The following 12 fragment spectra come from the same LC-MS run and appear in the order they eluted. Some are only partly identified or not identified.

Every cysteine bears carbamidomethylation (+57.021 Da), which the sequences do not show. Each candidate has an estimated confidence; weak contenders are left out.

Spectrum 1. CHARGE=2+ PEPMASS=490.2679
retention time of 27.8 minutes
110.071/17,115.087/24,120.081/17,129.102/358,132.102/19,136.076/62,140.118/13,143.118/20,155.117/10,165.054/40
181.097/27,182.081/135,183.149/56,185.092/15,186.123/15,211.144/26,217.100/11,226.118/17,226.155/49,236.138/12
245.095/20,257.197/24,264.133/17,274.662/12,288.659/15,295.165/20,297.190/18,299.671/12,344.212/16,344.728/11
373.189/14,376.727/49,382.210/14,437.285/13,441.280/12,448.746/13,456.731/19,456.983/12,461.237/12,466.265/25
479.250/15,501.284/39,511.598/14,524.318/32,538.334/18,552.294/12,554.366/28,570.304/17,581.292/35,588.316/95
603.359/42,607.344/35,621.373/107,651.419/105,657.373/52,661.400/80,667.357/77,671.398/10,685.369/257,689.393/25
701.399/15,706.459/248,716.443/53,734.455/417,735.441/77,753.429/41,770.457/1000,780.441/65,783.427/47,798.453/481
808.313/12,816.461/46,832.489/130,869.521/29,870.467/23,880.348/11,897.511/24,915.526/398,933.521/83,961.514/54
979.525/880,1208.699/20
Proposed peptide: M[+15.9949]PKKSPIY
Assignment confidence: 99%
Explained intensity: 65%
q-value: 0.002
Peak annotations: 182.08 = y1; 295.17 = y2; 479.25 = y4; 607.34 = y5; 735.44 = y6; 832.49 = y7; 245.10 = b2; 373.19 = b3; 501.28 = b4; 588.32 = b5; 685.37 = b6; 798.45 = b7; 461.24 = y4-H2O; 181.10 = b2-CH4SO; 437.29 = b4-CH4SO; 524.32 = b5-CH4SO; 570.30 = b5-H2O; 621.37 = b6-CH4SO; 667.36 = b6-H2O; 734.46 = b7-CH4SO; 780.44 = b7-H2O; 217.10 = a2; 657.37 = a6; 770.46 = a7; 979.53 = prec; 441.28 = int(PKKS); 538.33 = int(PKKSP); 651.42 = int(PKKSPI); 136.08 = imm. Y

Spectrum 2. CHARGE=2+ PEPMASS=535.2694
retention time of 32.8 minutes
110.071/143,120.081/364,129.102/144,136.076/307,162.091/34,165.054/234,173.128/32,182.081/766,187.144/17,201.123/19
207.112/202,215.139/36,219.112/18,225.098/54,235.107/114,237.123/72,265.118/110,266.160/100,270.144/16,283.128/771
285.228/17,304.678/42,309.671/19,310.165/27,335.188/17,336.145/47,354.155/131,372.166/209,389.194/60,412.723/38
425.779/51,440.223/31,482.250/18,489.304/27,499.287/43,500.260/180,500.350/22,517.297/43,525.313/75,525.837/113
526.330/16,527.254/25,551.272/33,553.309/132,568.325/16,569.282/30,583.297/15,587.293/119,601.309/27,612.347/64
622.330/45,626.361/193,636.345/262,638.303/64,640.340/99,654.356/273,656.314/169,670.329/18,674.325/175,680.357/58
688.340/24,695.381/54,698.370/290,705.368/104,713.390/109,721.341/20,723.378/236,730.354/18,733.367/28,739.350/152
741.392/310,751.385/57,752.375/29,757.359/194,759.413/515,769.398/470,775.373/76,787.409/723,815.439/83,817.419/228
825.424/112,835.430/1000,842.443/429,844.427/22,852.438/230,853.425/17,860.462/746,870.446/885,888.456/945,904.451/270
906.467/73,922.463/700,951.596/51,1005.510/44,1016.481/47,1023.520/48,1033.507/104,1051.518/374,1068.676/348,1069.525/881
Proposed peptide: FSHKSSLTY
Assignment confidence: 99%
Explained intensity: 67%
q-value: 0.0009
Peak annotations: 182.08 = y1; 283.13 = y2; 698.37 = y6; 835.43 = y7; 922.46 = y8; 235.11 = b2; 372.17 = b3; 500.26 = b4; 587.29 = b5; 674.33 = b6; 787.41 = b7; 888.46 = b8; 265.12 = y2-H2O; 680.36 = y6-H2O; 817.42 = y7-H2O; 904.45 = y8-H2O; 354.16 = b3-H2O; 482.25 = b4-H2O; 569.28 = b5-H2O; 656.31 = b6-H2O; 769.40 = b7-H2O; 870.45 = b8-H2O; 207.11 = a2; 759.41 = a7; 860.46 = a8; 1069.53 = prec; 173.13 = int(SL-CO); 187.14 = int(LT-CO); 201.12 = int(SL); 215.14 = int(LT); 225.10 = int(SH); 266.16 = int(HK); 440.22 = int(SHKS); 110.07 = imm. H; 120.08 = imm. F; 136.08 = imm. Y

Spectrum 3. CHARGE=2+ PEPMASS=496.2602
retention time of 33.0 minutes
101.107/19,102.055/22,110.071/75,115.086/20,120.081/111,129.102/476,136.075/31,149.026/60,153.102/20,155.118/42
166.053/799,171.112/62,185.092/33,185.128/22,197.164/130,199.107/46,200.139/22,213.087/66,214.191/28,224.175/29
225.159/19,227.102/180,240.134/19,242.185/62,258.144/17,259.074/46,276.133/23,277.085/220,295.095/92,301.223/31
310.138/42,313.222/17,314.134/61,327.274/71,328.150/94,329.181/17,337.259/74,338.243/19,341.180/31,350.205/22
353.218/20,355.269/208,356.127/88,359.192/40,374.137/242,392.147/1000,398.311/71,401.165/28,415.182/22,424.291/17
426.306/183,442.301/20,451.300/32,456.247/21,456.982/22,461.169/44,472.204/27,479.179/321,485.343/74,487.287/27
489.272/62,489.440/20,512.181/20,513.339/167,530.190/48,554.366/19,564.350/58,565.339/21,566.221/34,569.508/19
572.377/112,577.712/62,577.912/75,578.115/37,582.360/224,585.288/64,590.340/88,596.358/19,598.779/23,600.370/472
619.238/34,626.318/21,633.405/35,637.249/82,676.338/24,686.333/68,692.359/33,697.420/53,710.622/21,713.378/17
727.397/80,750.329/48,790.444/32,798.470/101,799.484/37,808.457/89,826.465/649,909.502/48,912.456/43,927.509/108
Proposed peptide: KIIASSPEM[+15.9949]
Assignment confidence: 99%
Explained intensity: 69%
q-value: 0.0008
Peak annotations: 166.05 = y1; 295.10 = y2; 392.15 = y3; 479.18 = y4; 637.25 = y6; 750.33 = y7; 242.19 = b2; 355.27 = b3; 426.31 = b4; 513.34 = b5; 600.37 = b6; 697.42 = b7; 826.47 = b8; 277.09 = y2-H2O; 328.15 = y3-CH4SO; 374.14 = y3-H2O; 415.18 = y4-CH4SO; 461.17 = y4-H2O; 619.24 = y6-H2O; 686.33 = y7-CH4SO; 224.18 = b2-H2O; 225.16 = b2-NH3; 337.26 = b3-H2O; 338.24 = b3-NH3; 582.36 = b6-H2O; 808.46 = b8-H2O; 101.11 = a1; 214.19 = a2; 327.27 = a3; 398.31 = a4; 485.34 = a5; 572.38 = a6; 798.47 = a8; 185.09 = int(SP); 185.13 = int(IA); 199.11 = int(PE-CO); 227.10 = int(PE); 314.13 = int(SPE); 359.19 = int(IASS); 401.17 = int(SSPE); 102.06 = imm. E

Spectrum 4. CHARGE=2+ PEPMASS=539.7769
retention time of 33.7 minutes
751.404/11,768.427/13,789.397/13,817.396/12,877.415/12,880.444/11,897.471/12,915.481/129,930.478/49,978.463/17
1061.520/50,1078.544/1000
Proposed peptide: MPRNLREY
Assignment confidence: 90%
Explained intensity: 82%
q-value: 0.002
Peak annotations: 768.43 = b6; 897.47 = b7; 930.48 = y7-NH3; 751.40 = b6-NH3; 880.44 = b7-NH3; 1078.54 = prec

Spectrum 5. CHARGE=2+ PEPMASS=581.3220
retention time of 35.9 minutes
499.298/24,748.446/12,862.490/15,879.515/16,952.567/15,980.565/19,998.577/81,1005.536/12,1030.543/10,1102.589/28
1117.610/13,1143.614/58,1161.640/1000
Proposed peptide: RPREIINTY
Assignment confidence: 90%
Explained intensity: 84%
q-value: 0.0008
Peak annotations: 1005.54 = y8; 879.52 = b7; 980.57 = b8; 748.45 = b6-NH3; 862.49 = b7-NH3; 952.57 = a8; 1161.64 = prec

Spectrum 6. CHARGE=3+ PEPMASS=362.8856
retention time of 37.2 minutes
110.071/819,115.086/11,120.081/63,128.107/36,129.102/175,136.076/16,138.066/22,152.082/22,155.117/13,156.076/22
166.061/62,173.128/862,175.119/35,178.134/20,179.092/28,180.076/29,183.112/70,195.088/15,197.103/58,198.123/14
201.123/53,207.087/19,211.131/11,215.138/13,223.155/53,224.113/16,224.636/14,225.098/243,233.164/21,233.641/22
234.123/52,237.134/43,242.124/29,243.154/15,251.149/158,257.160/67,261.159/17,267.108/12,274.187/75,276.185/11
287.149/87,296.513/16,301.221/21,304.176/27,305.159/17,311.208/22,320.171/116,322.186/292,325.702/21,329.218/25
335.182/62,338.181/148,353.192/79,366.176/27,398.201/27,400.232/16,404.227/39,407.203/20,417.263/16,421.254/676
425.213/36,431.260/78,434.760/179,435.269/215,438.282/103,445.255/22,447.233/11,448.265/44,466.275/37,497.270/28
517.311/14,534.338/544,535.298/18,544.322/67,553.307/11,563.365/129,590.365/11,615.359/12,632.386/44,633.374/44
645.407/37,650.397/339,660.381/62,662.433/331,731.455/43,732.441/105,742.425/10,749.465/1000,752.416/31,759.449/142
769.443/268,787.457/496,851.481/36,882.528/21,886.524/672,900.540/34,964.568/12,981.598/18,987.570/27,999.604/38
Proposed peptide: SLHSKLFRV
Assignment confidence: 99%
Explained intensity: 66%
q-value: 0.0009
Peak annotations: 274.19 = y2; 421.25 = y3; 211.13 = y3 2+; 534.34 = y4; 662.43 = y5; 749.47 = y6; 886.52 = y7; 999.60 = y8; 201.12 = b2; 338.18 = b3; 425.21 = b4; 553.31 = b5; 257.16 = y2-NH3; 404.23 = y3-NH3; 517.31 = y4-NH3; 645.41 = y5-NH3; 731.46 = y6-H2O; 732.44 = y6-NH3; 434.76 = y7-H2O 2+; 981.60 = y8-H2O; 183.11 = b2-H2O; 320.17 = b3-H2O; 407.20 = b4-H2O; 535.30 = b5-H2O; 173.13 = a2; 197.10 = int(HS-CO); 207.09 = int(HS-H2O); 223.16 = int(LH-CO); 225.10 = int(HS); 233.16 = int(LF-CO); 251.15 = int(LH); 261.16 = int(LF); 304.18 = int(FR); 311.21 = int(SKL-H2O); 329.22 = int(SKL); 335.18 = int(HSK-H2O); 353.19 = int(HSK); 466.28 = int(LHSK); 110.07 = imm. H; 120.08 = imm. F

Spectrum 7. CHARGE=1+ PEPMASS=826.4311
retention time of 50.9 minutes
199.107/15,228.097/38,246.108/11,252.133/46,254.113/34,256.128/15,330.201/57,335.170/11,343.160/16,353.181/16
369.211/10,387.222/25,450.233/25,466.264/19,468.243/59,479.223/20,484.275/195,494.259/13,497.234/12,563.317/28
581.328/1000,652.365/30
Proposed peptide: SSAPPGPTL
Assignment confidence: 50%
Runners-up: SASPPGPTL, probability 45%
Different peptides fit this precursor.
Peak annotations (first sequence): 330.20 = y3; 387.22 = y4; 484.28 = y5; 581.33 = y6; 652.37 = y7; 246.11 = b3; 343.16 = b4; 497.23 = b6; 369.21 = y4-H2O; 466.26 = y5-H2O; 563.32 = y6-H2O; 479.22 = b6-H2O; 199.11 = int(PT); 252.13 = int(PPG); 256.13 = int(SAP); 353.18 = int(SAPP); 450.23 = int(PPGPT)

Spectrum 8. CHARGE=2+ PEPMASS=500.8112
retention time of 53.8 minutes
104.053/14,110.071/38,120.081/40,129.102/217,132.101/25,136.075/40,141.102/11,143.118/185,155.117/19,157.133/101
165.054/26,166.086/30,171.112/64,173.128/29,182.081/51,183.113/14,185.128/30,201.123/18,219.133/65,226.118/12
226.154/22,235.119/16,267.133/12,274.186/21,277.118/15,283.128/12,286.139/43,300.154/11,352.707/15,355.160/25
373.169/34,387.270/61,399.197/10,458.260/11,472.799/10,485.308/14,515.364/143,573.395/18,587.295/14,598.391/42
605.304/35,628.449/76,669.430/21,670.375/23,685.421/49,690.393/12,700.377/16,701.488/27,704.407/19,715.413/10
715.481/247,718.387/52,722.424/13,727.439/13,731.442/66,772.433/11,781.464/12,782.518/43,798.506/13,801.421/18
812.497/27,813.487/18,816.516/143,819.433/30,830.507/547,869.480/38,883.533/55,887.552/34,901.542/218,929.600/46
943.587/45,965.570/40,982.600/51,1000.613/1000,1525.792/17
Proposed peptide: GLDSLKLRV
Assignment confidence: 99%
Explained intensity: 56%
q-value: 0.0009
Peak annotations: 274.19 = y2; 387.27 = y3; 515.36 = y4; 628.45 = y5; 715.48 = y6; 830.51 = y7; 943.59 = y8; 171.11 = b2; 286.14 = b3; 373.17 = b4; 727.44 = b7; 883.53 = b8; 812.50 = y7-H2O; 813.49 = y7-NH3; 355.16 = b4-H2O; 143.12 = a2; 1000.61 = prec

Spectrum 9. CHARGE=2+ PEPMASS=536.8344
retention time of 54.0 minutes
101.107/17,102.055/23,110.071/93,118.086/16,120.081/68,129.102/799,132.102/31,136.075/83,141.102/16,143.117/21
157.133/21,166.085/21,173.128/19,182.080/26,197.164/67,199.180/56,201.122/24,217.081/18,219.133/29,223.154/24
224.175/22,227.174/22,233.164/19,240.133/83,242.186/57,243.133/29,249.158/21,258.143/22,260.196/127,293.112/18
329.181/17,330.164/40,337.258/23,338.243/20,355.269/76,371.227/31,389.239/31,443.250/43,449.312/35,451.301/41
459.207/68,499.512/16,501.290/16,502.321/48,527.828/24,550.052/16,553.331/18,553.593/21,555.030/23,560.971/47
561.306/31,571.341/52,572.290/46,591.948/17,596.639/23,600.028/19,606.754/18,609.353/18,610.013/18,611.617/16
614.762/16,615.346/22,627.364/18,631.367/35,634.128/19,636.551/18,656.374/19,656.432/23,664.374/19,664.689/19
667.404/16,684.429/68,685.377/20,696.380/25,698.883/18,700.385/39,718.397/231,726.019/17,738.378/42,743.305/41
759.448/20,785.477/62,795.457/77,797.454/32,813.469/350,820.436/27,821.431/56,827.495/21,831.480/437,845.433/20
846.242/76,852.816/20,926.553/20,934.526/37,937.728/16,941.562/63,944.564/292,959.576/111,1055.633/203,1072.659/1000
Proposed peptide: KLVETLEKL
Assignment confidence: 99%
Explained intensity: 46%
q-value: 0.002
Peak annotations: 132.10 = y1; 260.20 = y2; 389.24 = y3; 502.32 = y4; 831.48 = y7; 944.56 = y8; 242.19 = b2; 571.34 = b5; 684.43 = b6; 813.47 = b7; 941.56 = b8; 371.23 = y3-H2O; 926.55 = y8-H2O; 224.18 = b2-H2O; 553.33 = b5-H2O; 667.40 = b6-NH3; 795.46 = b7-H2O; 101.11 = a1; 656.43 = a6; 785.48 = a7; 527.83 = prec-H2O 2+; 1072.66 = prec; 330.16 = int(VET); 443.25 = int(LVET); 102.06 = imm. E

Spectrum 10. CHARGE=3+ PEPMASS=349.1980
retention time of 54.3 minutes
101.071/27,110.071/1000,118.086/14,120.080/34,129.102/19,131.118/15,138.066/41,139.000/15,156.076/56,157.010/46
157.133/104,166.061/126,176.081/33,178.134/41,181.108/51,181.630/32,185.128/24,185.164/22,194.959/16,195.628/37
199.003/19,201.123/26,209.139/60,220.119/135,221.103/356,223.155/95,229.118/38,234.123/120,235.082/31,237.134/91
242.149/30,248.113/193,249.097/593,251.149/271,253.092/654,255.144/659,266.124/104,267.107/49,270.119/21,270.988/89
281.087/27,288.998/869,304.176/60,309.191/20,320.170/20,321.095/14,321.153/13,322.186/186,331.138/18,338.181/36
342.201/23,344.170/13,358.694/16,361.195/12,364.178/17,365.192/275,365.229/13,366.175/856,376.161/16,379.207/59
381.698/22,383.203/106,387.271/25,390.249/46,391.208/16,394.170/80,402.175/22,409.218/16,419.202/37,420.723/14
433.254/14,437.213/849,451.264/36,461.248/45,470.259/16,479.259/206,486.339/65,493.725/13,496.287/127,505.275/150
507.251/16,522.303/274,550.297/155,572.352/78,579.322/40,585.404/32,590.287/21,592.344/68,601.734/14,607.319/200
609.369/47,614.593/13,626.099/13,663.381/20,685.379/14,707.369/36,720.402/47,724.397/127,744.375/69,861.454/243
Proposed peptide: ALHDLLQHV
Assignment confidence: 99%
Explained intensity: 61%
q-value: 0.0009
Peak annotations: 118.09 = y1; 255.14 = y2; 383.20 = y3; 496.29 = y4; 609.37 = y5; 724.40 = y6; 861.45 = y7; 185.13 = b2; 322.19 = b3; 437.21 = b4; 550.30 = b5; 663.38 = b6; 237.13 = y2-H2O; 365.19 = y3-H2O; 366.18 = y3-NH3; 479.26 = y4-NH3; 592.34 = y5-NH3; 707.37 = y6-NH3; 304.18 = b3-H2O; 419.20 = b4-H2O; 157.13 = a2; 409.22 = a4; 522.30 = a5; 201.12 = int(DL-CO); 223.16 = int(LH-CO); 229.12 = int(DL); 242.15 = int(LQ); 251.15 = int(LH); 253.09 = int(HD); 266.12 = int(QH); 342.20 = int(DLL); 379.21 = int(LQH); 470.26 = int(DLLQ); 101.07 = imm. Q; 110.07 = imm. H

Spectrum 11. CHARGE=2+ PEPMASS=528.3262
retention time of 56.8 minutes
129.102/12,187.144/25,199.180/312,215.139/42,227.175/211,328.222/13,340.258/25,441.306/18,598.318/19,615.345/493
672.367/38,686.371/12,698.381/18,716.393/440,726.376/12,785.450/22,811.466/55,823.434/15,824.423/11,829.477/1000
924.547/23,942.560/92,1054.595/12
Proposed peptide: LILTPTREL
Assignment confidence: 90%
Runners-up: IIITPTREL, probability 10%
Leucine and isoleucine cannot be told apart here.
Explained intensity: 95%
Peak annotations (first sequence): 615.35 = y5; 716.39 = y6; 829.48 = y7; 942.56 = y8; 227.18 = b2; 340.26 = b3; 441.31 = b4; 924.55 = b8; 598.32 = y5-NH3; 698.38 = y6-H2O; 811.47 = y7-H2O; 199.18 = a2; 187.14 = int(LT-CO); 215.14 = int(LT); 328.22 = int(ILT)

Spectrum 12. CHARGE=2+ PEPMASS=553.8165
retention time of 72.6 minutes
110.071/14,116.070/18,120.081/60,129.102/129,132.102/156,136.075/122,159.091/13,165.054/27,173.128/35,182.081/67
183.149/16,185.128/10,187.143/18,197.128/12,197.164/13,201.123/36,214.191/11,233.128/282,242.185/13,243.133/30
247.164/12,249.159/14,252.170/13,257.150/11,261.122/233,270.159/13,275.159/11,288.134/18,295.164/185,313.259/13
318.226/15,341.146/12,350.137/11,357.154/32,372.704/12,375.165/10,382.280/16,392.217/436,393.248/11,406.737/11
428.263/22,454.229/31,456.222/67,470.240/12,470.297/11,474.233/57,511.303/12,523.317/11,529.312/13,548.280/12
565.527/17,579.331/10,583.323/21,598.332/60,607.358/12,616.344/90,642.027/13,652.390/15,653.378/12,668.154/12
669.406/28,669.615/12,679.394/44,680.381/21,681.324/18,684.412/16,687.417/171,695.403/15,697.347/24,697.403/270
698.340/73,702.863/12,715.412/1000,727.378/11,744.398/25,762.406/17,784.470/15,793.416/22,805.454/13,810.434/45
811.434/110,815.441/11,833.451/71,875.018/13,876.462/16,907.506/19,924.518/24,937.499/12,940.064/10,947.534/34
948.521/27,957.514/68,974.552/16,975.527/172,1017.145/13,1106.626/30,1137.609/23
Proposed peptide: KIWTSVPYL
Assignment confidence: 99%
Explained intensity: 68%
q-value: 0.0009
Peak annotations: 132.10 = y1; 295.16 = y2; 392.22 = y3; 242.19 = b2; 428.26 = b3; 529.31 = b4; 616.34 = b5; 715.41 = b6; 406.74 = b7 2+; 975.53 = b8; 511.30 = b4-H2O; 598.33 = b5-H2O; 697.40 = b6-H2O; 957.51 = b8-H2O; 214.19 = a2; 687.42 = a6; 947.53 = a8; 1106.63 = prec; 197.13 = int(VP); 233.13 = int(PY-CO); 261.12 = int(PY); 288.13 = int(WT); 357.15 = int(WTS-H2O); 375.17 = int(WTS); 474.23 = int(WTSV); 136.08 = imm. Y; 159.09 = imm. W

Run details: The study looks for mycobacterial peptides presented by HLA molecules on THP-1 macrophages infected with BCG, to find new tuberculosis vaccine antigens. HLA class I (W6/32) peptides were eluted from infected cells under several conditions (live or heat-killed BCG, with or without IFN-gamma plus anti-IL10, harvested at 1 or 7 days). Each sample was split into two HPLC fraction pools. Sample details: organism: Homo sapiens infected with Mycobacterium bovis BCG; strain: THP-1; material: macrophage-like cells (PMA-differentiated); treatment: infection with BCG-GFP; extract: HLA class I-bound peptides (W6/32 immunoprecipitation); fraction: pooled even HPLC fractions. No digest: the peptides were measured without adding a protease. Acquisition instrument: Orbitrap Fusion Lumos.